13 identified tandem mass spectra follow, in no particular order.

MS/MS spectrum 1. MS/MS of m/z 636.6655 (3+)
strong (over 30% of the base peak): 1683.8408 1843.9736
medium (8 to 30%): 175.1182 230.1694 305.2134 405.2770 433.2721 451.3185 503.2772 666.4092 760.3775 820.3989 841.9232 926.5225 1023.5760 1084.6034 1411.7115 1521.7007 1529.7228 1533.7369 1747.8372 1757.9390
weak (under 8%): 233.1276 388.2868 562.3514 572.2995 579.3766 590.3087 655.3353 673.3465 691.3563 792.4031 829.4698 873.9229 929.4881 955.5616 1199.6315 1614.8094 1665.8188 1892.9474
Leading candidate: [TMTpro]-QM[Oxidation]EDEK[TMTpro]NSFR
Probability: 90%
Theoretical neutral mass: 1906.9704 Da
Intensity explained: 20%
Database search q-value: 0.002
Protein's organism: Mus musculus
Precursor neutral mass: 1906.975 Da
Peaks accounted for:
* 175.12 = y1
* 955.56 = y5
* 1084.60 = y6
* 1199.63 = y7
* 433.27 = b1
* 1411.71 = y9-CH4SO
* 760.38 = b4-CH4SO
* 405.28 = a1
* 305.21 = cleaved tag

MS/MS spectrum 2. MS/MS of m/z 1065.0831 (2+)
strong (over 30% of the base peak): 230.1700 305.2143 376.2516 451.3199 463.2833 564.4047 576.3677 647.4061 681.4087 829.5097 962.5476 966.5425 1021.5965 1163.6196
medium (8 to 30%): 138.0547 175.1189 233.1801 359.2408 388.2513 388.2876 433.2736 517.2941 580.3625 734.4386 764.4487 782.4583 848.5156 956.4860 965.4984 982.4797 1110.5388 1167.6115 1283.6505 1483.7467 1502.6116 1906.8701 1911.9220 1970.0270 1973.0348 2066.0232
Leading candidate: [TMTpro]-ASLASLDSNPSTTEK[TMTpro]
Probability: 99%
Theoretical neutral mass: 2128.1509 Da
Intensity explained: 53%
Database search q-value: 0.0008
Protein's organism: Mus musculus
Precursor neutral mass: 2128.152 Da
Peaks accounted for:
* 451.32 = y1
* 580.36 = y2
* 681.41 = y3
* 782.46 = y4
* 966.54 = y6
* 1167.61 = y8
* 376.25 = b1
* 463.28 = b2
* 576.37 = b3
* 647.41 = b4
* 734.44 = b5
* 962.55 = b7
* 1163.62 = b9
* 764.45 = y4-H2O
* 829.51 = b6-H2O
* 305.21 = cleaved tag

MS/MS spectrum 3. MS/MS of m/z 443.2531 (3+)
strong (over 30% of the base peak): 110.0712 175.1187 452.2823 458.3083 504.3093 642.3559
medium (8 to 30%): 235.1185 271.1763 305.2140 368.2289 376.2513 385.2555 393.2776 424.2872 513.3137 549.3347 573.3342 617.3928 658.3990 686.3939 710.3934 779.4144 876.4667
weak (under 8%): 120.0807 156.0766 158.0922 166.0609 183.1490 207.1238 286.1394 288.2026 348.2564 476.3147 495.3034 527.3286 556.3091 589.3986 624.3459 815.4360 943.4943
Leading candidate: [TMTpro]-FPHEQPLR
Probability: 99%
Theoretical neutral mass: 1326.7369 Da
Intensity explained: 70%
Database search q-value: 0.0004
Protein's organism: Mus musculus
Precursor neutral mass: 1326.737 Da
Peaks accounted for:
* 175.12 = y1
* 288.20 = y2
* 385.26 = y3
* 513.31 = y4
* 642.36 = y5
* 779.41 = y6
* 876.47 = y7
* 452.28 = b1
* 549.33 = b2
* 686.39 = b3
* 815.44 = b4
* 943.49 = b5
* 158.09 = y1-NH3
* 271.18 = y2-NH3
* 368.23 = y3-NH3
* 495.30 = y4-H2O
* 624.35 = y5-H2O
* 424.29 = a1
* 658.40 = a3
* 207.12 = PH-CO internal
* 235.12 = PH internal
* 110.07 = H immonium
* 120.08 = F immonium
* 305.21 = cleaved tag

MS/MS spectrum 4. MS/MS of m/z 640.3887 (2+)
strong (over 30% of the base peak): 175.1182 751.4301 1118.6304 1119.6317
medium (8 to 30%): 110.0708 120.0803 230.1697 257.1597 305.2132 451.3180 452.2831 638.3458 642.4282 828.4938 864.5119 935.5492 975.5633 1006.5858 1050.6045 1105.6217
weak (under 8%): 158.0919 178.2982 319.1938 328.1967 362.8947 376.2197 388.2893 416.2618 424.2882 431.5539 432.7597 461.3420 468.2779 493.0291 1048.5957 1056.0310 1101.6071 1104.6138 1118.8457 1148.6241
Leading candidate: [TMTpro]-FGELLAAVR
Probability: 99%
Theoretical neutral mass: 1278.7621 Da
Intensity explained: 46%
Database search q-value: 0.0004
Protein's organism: Mus musculus
Precursor neutral mass: 1278.763 Da
Peaks accounted for:
* 175.12 = y1
* 416.26 = y4
* 642.43 = y6
* 828.49 = y8
* 452.28 = b1
* 638.35 = b3
* 751.43 = b4
* 864.51 = b5
* 935.55 = b6
* 1006.59 = b7
* 158.09 = y1-NH3
* 257.16 = y2-NH3
* 328.20 = y3-NH3
* 424.29 = a1
* 120.08 = F immonium
* 305.21 = cleaved tag

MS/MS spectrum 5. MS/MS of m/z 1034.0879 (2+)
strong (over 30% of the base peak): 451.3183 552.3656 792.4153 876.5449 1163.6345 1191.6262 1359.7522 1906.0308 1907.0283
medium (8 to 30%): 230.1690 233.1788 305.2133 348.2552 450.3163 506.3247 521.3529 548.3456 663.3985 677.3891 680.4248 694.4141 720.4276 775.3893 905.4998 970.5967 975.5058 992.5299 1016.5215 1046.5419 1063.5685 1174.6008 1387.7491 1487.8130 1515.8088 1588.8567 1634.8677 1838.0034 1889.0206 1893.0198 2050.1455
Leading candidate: [TMTpro]-SREDLSAQPVQTK[TMTpro]
Probability: 99%
Theoretical neutral mass: 2066.1617 Da
Intensity explained: 63%
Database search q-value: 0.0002
Protein's organism: Mus musculus
Precursor neutral mass: 2066.161 Da
Peaks accounted for:
* 451.32 = y1
* 552.37 = y2
* 680.42 = y3
* 876.54 = y5
* 548.35 = b2
* 677.39 = b3
* 792.42 = b4
* 905.50 = b5
* 992.53 = b6
* 1063.57 = b7
* 1191.63 = b8
* 1387.75 = b10
* 1515.81 = b11
* 663.40 = y3-NH3
* 775.39 = b4-NH3
* 975.51 = b6-NH3
* 1046.54 = b7-NH3
* 1174.60 = b8-NH3
* 1163.63 = a8
* 1359.75 = a10
* 1487.81 = a11
* 305.21 = cleaved tag

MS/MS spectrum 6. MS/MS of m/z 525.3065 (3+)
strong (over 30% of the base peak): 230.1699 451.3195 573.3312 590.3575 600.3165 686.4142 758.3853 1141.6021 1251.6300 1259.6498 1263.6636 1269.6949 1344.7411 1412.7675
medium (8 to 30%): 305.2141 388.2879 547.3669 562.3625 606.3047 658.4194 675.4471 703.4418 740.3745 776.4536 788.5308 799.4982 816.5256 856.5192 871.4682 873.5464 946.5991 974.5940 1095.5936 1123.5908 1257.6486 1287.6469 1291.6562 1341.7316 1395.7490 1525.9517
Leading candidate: [+304.2071]-REILGTC[+45.9877]K[+304.2071]
Probability: 90%
Protein's organism: Mus musculus
Precursor neutral mass: 1572.898 Da
Peaks accounted for:
* 451.32 = y1
* 600.32 = y2
* 758.39 = y4
* 871.47 = y5
* 590.36 = b2
* 703.44 = b3
* 816.53 = b4
* 873.55 = b5
* 974.59 = b6
* 1123.59 = b7
* 740.37 = y4-H2O
* 1095.59 = y7-H2O
* 573.33 = b2-NH3
* 686.41 = b3-NH3
* 799.50 = b4-NH3
* 856.52 = b5-NH3
* 562.36 = a2
* 675.45 = a3
* 788.53 = a4
* 946.60 = a6
* 305.21 = cleaved tag

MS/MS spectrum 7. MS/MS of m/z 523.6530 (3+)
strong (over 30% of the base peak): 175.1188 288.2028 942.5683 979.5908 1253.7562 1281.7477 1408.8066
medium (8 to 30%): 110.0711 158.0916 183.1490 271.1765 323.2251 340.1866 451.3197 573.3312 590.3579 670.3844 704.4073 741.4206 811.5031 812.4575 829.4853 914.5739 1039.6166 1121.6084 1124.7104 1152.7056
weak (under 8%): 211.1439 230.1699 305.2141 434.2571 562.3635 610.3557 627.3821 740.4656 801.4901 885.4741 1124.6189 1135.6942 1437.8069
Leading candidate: [TMTpro]-ERPAAIPIEIR
Probability: 99%
Theoretical neutral mass: 1567.9371 Da
Intensity explained: 80%
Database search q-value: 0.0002
Protein's organism: Mus musculus
Precursor neutral mass: 1567.937 Da
Peaks accounted for:
* 175.12 = y1
* 288.20 = y2
* 627.38 = y5
* 740.47 = y6
* 811.50 = y7
* 979.59 = y9
* 1135.69 = y10
* 434.26 = b1
* 590.36 = b2
* 829.49 = b5
* 942.57 = b6
* 1039.62 = b7
* 1152.71 = b8
* 1281.75 = b9
* 158.09 = y1-NH3
* 271.18 = y2-NH3
* 610.36 = y5-NH3
* 573.33 = b2-NH3
* 670.38 = b3-NH3
* 741.42 = b4-NH3
* 812.46 = b5-NH3
* 562.36 = a2
* 801.49 = a5
* 914.57 = a6
* 1124.71 = a8
* 1253.76 = a9
* 183.15 = IP-CO internal
* 211.14 = IP internal
* 340.19 = PIE internal
* 305.21 = cleaved tag

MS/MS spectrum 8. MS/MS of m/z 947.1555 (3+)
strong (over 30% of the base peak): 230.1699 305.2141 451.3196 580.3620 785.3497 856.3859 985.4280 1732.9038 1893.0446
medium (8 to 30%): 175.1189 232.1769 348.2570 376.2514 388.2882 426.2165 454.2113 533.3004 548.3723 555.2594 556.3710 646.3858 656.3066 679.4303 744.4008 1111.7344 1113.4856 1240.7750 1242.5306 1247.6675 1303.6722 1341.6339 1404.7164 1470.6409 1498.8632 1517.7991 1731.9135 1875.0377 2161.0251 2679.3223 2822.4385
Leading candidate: [+304.2071]-C[+45.9877]TTEAEQEVEEEK[+304.2071]VEK[+304.2071]
Probability: 90%
Protein's organism: Mus musculus
Precursor neutral mass: 2838.445 Da
Peaks accounted for:
* 451.32 = y1
* 580.36 = y2
* 679.43 = y3
* 1111.73 = y4
* 556.37 = y4 2+
* 1240.78 = y5
* 1498.86 = y7
* 454.21 = b1
* 555.26 = b2
* 656.31 = b3
* 785.35 = b4
* 856.39 = b5
* 985.43 = b6
* 1113.49 = b7
* 1242.53 = b8
* 1470.64 = b10
* 2161.03 = b13
* 426.22 = a1
* 305.21 = cleaved tag

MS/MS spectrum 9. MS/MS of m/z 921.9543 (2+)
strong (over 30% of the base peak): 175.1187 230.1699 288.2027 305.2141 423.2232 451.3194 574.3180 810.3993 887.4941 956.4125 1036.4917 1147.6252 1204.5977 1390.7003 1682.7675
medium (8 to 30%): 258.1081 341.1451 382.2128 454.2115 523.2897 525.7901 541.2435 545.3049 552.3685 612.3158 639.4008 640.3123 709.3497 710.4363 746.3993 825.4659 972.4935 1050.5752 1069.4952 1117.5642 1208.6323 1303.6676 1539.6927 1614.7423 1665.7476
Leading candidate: [+304.2071]-C[+45.9877]SVSNDLTQQEIR
Probability: 90%
Protein's organism: Mus musculus
Precursor neutral mass: 1841.894 Da
Peaks accounted for:
* 175.12 = y1
* 288.20 = y2
* 545.30 = y4
* 887.49 = y7
* 454.21 = b1
* 541.24 = b2
* 640.31 = b3
* 956.41 = b6
* 1069.50 = b7
* 612.32 = a3
* 305.21 = cleaved tag

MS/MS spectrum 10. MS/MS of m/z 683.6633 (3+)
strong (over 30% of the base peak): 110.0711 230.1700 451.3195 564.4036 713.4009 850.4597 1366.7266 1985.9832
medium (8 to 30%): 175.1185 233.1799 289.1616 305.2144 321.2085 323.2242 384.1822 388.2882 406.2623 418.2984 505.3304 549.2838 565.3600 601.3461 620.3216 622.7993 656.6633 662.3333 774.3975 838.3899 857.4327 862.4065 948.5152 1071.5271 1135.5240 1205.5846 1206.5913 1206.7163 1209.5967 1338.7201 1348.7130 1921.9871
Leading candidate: [+304.2071]-EDAM[+15.9949]AM[+15.9949]VDHC[+45.9877]LK[+304.2071]
Probability: 90%
Precursor neutral mass: 2047.968 Da
Peaks accounted for:
* 451.32 = y1
* 564.40 = y2
* 713.40 = y3
* 850.46 = y4
* 549.28 = b2
* 620.32 = b3
* 838.39 = b5
* 774.40 = b5-CH4SO
* 1135.52 = b8-CH4SO
* 406.26 = a1
* 662.33 = precursor-CH4SO 3+
* 110.07 = H immonium
* 305.21 = cleaved tag

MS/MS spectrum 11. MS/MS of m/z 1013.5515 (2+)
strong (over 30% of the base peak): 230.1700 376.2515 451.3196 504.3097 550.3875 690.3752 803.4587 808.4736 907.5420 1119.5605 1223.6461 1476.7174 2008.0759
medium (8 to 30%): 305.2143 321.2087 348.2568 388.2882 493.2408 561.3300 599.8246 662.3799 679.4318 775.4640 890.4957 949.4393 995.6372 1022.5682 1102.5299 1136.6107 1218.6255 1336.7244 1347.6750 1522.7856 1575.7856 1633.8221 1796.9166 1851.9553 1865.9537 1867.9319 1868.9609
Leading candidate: [TMTpro]-AQGEISNDVEEVK[TMTpro]
Probability: 99%
Theoretical neutral mass: 2025.0875 Da
Intensity explained: 78%
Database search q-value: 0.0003
Protein's organism: Mus musculus
Precursor neutral mass: 2025.088 Da
Peaks accounted for:
* 451.32 = y1
* 550.39 = y2
* 679.43 = y3
* 808.47 = y4
* 907.54 = y5
* 1022.57 = y6
* 1136.61 = y7
* 1223.65 = y8
* 1336.72 = y9
* 1522.79 = y11
* 376.25 = b1
* 504.31 = b2
* 561.33 = b3
* 690.38 = b4
* 803.46 = b5
* 890.50 = b6
* 1119.56 = b8
* 1218.63 = b9
* 1347.68 = b10
* 1476.72 = b11
* 1575.79 = b12
* 1633.82 = y12-NH3
* 1102.53 = b8-NH3
* 348.26 = a1
* 662.38 = a4
* 775.46 = a5
* 305.21 = cleaved tag

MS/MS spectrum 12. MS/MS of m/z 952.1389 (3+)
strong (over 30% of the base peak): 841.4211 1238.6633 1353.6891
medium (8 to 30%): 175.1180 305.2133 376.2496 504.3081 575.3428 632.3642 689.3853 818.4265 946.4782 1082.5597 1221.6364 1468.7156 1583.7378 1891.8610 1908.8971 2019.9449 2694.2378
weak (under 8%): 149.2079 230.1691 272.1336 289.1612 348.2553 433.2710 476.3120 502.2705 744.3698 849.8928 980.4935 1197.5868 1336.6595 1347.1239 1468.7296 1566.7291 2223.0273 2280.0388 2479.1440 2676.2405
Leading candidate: [TMTpro]-AGAAGGEQPLDDDDGLARPGGGAAAAGGR
Probability: 99%
Theoretical neutral mass: 2853.3926 Da
Intensity explained: 83%
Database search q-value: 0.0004
Protein's organism: Mus musculus
Precursor neutral mass: 2853.395 Da
Peaks accounted for:
* 175.12 = y1
* 289.16 = y3
* 502.27 = y6
* 744.37 = y10
* 841.42 = y11
* 1238.66 = y15
* 1353.69 = y16
* 1468.73 = y17
* 1583.74 = y18
* 849.89 = y19 2+
* 1908.90 = y21
* 2223.03 = y24
* 2280.04 = y25
* 2479.14 = y28
* 376.25 = b1
* 433.27 = b2
* 504.31 = b3
* 575.34 = b4
* 632.36 = b5
* 689.39 = b6
* 818.43 = b7
* 946.48 = b8
* 272.13 = y3-NH3
* 980.49 = y12-NH3
* 1221.64 = y15-NH3
* 1336.66 = y16-NH3
* 1566.73 = y18-NH3
* 1891.86 = y21-NH3
* 2019.94 = y22-NH3
* 348.26 = a1
* 476.31 = a3
* 305.21 = cleaved tag

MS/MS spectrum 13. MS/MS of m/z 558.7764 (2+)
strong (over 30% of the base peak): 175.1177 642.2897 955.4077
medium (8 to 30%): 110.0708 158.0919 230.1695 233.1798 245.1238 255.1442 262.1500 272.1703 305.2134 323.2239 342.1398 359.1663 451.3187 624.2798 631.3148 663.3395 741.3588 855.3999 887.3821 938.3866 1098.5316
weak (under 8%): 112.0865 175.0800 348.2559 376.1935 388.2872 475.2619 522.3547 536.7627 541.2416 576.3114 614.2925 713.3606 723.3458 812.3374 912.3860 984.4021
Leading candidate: [+304.2071]-C[+45.9877]STVNSR
Probability: 90%
Protein's organism: Mus musculus
Precursor neutral mass: 1115.538 Da
Peaks accounted for:
* 175.12 = y1
* 262.15 = y2
* 376.19 = y3
* 475.26 = y4
* 576.31 = y5
* 663.34 = y6
* 541.24 = b2
* 642.29 = b3
* 741.36 = b4
* 855.40 = b5
* 158.09 = y1-NH3
* 245.12 = y2-NH3
* 359.17 = y3-NH3
* 624.28 = b3-H2O
* 723.35 = b4-H2O
* 614.29 = a3
* 713.36 = a4
* 112.09 = R-NH3 immonium
* 305.21 = cleaved tag

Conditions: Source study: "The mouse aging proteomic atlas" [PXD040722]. Material from Mus musculus was analysed. The peptides result from digestion with trypsin. What were the spectra measured on? Orbitrap Fusion Lumos.